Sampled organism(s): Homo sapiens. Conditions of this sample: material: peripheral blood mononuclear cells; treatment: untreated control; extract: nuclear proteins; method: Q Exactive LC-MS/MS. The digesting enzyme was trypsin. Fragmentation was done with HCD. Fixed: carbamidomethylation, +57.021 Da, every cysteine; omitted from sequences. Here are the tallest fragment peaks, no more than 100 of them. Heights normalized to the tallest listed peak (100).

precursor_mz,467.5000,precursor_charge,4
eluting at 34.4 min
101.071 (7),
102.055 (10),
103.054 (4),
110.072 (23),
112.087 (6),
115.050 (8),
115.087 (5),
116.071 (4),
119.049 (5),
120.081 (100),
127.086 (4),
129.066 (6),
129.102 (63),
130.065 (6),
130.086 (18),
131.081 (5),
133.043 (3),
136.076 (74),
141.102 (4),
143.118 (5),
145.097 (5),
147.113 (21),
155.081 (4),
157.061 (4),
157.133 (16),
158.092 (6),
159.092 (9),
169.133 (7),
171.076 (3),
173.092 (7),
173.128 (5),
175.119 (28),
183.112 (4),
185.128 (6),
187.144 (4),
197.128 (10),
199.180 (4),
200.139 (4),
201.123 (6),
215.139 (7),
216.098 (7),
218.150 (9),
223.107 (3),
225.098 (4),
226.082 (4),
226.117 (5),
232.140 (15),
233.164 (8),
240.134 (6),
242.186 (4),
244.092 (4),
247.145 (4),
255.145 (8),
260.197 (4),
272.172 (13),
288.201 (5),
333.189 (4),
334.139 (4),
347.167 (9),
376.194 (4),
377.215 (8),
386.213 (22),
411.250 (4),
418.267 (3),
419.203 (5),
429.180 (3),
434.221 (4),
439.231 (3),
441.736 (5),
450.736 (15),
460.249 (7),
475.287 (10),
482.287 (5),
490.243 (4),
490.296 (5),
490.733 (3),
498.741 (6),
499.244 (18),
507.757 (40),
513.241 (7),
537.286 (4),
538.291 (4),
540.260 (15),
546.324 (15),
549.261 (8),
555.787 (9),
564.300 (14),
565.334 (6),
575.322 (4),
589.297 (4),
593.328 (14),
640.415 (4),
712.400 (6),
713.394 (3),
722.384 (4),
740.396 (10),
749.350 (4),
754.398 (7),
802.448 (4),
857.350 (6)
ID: KITSYFLNEGSQARPR
Posterior probability: 0.99
Other contenders: nothing close
Intensity explained: 49%
Backbone bonds with an ion: 8 of 15
Protein match: Ribonuclease H2 subunit A (RNASEH2A, O75792)
Position in protein: 267-282
Observed mass: 1865.971 Da
Peak identities:
ion	m/z
y1	175.119
y2	272.172
y7^2	386.213
y8^2	450.736
y9^2	507.757
y10^2	564.300
b2	242.186
b5	593.328
b6	740.396
y1-17	158.092
y2-17	255.145
y3-17	411.250
y4-17	482.287
y7-17	754.398
y9-17^2	499.244
y10-17^2	555.787
b5-18	575.322
b6-18	722.384
a5	565.334
a6	712.400
internal IT-28	187.144
internal IT-18	197.128
internal IT	215.139
internal SQ	216.098
internal NE-18	226.082
internal NE	244.092
imm Q	101.071
imm E	102.055
imm R-17	112.087
imm F	120.081
imm Y	136.076